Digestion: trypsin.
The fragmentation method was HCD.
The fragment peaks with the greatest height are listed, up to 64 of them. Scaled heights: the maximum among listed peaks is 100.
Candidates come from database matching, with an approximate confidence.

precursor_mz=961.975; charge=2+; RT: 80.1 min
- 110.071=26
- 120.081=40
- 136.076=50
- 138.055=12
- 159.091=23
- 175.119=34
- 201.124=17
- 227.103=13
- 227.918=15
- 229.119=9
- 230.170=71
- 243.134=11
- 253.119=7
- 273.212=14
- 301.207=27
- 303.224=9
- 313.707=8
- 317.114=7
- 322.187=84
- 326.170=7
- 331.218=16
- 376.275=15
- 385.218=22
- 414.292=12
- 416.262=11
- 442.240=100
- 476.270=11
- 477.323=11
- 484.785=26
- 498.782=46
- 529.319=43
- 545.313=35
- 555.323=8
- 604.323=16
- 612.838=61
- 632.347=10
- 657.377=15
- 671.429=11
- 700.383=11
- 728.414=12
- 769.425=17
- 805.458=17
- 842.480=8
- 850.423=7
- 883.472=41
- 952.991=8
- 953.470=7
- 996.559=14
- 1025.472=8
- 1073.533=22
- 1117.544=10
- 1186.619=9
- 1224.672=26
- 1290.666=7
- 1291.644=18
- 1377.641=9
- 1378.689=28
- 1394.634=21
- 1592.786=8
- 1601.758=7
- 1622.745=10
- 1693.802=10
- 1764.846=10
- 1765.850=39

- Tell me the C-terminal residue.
  Arginine (R).

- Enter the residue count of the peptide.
  A total of 14 residues.

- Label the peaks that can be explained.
  175.119 y1, 322.187 y2, 850.423 y6, 1394.634 y11, 1622.745 y13, 301.207 b1, 414.292 b2, 529.319 b3, 657.377 b4, 728.414 b5, 1073.533 b8, 1186.619 b9, 1601.758 b12, 273.212 a1, 953.470 p-NH3²⁺, 120.081 F immonium, 159.091 W immonium, 230.170 cleaved tag

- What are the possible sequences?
  (+229.16)-ALDQASEEIWNDFR
Conf.: 99%
Not ruled out: nothing close

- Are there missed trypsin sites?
  No site was missed.

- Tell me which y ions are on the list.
  y1, y2, y6, y11 and y13.